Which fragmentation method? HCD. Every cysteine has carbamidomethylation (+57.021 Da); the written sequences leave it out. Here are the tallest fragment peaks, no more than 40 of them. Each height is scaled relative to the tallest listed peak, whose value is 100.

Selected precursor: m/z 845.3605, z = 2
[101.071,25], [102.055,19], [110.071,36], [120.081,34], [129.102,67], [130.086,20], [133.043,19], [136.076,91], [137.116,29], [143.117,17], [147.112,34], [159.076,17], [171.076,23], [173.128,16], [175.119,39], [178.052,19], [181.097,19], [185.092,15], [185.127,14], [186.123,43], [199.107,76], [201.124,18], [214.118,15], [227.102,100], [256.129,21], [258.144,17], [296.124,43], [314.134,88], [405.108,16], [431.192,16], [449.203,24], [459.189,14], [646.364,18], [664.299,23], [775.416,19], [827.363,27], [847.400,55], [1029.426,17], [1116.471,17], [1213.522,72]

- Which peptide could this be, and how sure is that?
    PESYPSAMYCDELK [99%]

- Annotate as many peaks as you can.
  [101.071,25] ?, [102.055,19] imm. E, [110.071,36] ?, [120.081,34] ?, [129.102,67] y1-H2O, [130.086,20] y1-NH3, [133.043,19] imm. C(cam), [136.076,91] imm. Y, [137.116,29] ?, [143.117,17] ?, [147.112,34] y1, [159.076,17] internal-SA, [171.076,23] ?, [173.128,16] ?, [175.119,39] ?, [178.052,19] ?, [181.097,19] ?, [185.092,15] internal-PS, [185.127,14] ?, [186.123,43] ?, [199.107,76] a2, [201.124,18] ?, [214.118,15] ?, [227.102,100] b2, [256.129,21] internal-PSA, [258.144,17] ?, [296.124,43] b3-H2O, [314.134,88] b3, [405.108,16] internal-CDE, [431.192,16] ?, [449.203,24] ?, [459.189,14] b4-H2O, [646.364,18] ?, [664.299,23] y5, [775.416,19] ?, [827.363,27] y6, [847.400,55] ?, [1029.426,17] y8, [1116.471,17] y9, [1213.522,72] y10

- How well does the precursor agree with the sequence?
  The theoretical m/z is 845.3604, which gives an error of +0.1 ppm.

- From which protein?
  Lumican (LUM, P51884), residues 44 to 57.